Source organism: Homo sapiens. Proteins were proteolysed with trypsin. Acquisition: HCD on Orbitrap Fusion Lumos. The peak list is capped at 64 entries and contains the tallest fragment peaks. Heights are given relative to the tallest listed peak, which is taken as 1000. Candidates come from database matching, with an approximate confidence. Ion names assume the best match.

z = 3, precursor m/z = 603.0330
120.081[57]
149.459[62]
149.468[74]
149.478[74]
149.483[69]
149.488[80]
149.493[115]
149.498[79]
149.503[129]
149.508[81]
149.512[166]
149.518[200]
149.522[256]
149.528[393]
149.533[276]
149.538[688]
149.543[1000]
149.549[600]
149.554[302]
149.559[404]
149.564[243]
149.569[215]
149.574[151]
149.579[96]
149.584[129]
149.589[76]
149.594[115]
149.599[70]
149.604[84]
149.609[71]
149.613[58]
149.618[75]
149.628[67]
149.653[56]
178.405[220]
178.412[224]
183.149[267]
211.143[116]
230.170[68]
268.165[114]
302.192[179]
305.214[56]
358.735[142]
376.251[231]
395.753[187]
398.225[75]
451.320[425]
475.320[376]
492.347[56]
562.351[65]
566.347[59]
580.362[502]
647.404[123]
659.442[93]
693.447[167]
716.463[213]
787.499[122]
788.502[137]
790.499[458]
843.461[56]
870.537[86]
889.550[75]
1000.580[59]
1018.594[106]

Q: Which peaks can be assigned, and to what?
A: [(305.21, "tag ion"), (376.25, "b_1"), (395.75, "y_4^2"), (451.32, "y_1"), (475.32, "b_2"), (562.35, "y_2-H2O"), (580.36, "y_2"), (693.45, "y_3"), (716.46, "b_4"), (787.50, "b_5"), (790.50, "y_4"), (870.54, "b_6-H2O")]

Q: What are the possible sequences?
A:
* [+304.2071]-AVQLATEPLEK[+304.2071] | 0.99

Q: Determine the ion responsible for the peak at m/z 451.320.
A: m/z 451.320 = y_1; the last residue (K), charge 1+.

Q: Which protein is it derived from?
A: Cysteine--tRNA ligase, cytoplasmic (CARS1, P49589), residues 158 to 168.